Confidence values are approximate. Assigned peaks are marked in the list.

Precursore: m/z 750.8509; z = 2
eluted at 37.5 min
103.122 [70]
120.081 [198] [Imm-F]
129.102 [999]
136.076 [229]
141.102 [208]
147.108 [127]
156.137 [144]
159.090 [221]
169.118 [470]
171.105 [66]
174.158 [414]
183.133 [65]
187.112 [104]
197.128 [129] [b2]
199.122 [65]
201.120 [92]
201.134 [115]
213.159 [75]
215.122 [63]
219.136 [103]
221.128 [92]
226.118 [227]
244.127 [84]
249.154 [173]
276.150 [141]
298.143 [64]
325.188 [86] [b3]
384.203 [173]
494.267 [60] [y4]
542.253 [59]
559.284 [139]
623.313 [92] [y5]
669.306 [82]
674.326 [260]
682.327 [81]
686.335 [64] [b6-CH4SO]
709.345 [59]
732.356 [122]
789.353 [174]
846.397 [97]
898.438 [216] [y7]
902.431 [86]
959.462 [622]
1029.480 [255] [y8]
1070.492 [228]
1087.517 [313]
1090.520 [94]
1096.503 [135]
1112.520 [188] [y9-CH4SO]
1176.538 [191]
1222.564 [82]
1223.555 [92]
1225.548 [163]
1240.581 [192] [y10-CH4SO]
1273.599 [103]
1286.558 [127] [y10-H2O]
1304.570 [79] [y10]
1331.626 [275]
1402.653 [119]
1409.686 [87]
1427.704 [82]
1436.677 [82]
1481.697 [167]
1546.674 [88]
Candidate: PVQM[+15.9949]MFQEATFR
Confidence: likely, 80%

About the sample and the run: Protein digestion was performed with trypsin.